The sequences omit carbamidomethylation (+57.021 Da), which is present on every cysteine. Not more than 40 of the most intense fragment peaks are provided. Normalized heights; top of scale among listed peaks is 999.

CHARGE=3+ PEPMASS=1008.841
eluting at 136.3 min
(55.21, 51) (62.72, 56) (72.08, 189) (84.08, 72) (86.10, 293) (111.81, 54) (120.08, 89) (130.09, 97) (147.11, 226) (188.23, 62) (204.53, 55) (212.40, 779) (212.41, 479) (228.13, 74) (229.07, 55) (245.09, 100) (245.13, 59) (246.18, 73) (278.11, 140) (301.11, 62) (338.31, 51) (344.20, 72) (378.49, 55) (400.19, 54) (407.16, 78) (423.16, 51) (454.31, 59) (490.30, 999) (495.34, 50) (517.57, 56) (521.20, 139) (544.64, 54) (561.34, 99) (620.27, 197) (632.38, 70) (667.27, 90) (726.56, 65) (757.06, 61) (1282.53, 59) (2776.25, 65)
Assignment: NYENVLGYNVGNEVINLASNTNAAPFVK
Confidence: very likely, 90%
Mods: none; Molecular formula: C134H206N36O44; Monoisotopic mass: 3023.4989 Da; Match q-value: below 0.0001; Protein: 1,3-beta-glucanosyltransferase (CNAG_06501, J9VZ45); Location: 157-184; Protein's organism: Cryptococcus neoformans; Observed mass: 3023.501 Da; Order not fixed by the main ion series: N1-Y2, L6-N22, P25-F26
Annotation: imm. V 72.08, imm. K-NH3 84.08, imm. L/I 86.10, imm. F 120.08, y1-NH3 130.09, y1 147.11, IN internal 228.13, PF internal 245.13, y2 246.18, b2 278.11, GNE internal 301.11, PFV internal 344.20, VGNE internal 400.19, b3 407.16, y4 490.30, b4 521.20, y5 561.34, b5 620.27, y6 632.38

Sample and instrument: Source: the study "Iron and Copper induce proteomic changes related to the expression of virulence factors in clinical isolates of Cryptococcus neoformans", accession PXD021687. Sample species: Cryptococcus neoformans VNI. Sample details: strain: clinical isolate 2807 (VNI); material: cytoplasmic protein extract of yeast cells; medium: minimal medium. The digesting enzyme was trypsin. What were the spectra measured on? Q Exactive HF.